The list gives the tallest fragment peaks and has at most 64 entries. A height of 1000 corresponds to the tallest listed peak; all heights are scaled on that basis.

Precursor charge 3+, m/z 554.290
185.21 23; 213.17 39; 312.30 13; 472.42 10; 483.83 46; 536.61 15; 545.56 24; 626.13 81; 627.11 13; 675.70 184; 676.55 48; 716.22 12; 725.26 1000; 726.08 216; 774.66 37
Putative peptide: LVVVEYAESHSVNSK
Confidence: 0.90
Could also be: none
Calculated monoisotopic mass: 1659.8468 Da
Matched intensity: 79%
Cleavages seen: 3 of 14
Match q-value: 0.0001
Residues the ladder does not order: L1-V2, E5-K15
Peak labels: [(725.26, "y13^2"), (675.70, "y12^2"), (626.13, "y11^2"), (483.83, "y13^3"), (213.17, "b2"), (185.21, "a2"), (312.30, "b3")]

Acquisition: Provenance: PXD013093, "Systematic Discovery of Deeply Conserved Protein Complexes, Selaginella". Sample origin: Selaginella moellendorffii. Sample conditions: run type: fraction series; material: green tissue; extract: native protein extract, size exclusion chromatography; fraction: SEC fraction 26. Enzyme: trypsin. Analysis was carried out on Orbitrap Fusion Lumos. Expect fragment mass errors of up to 0.5 m/z.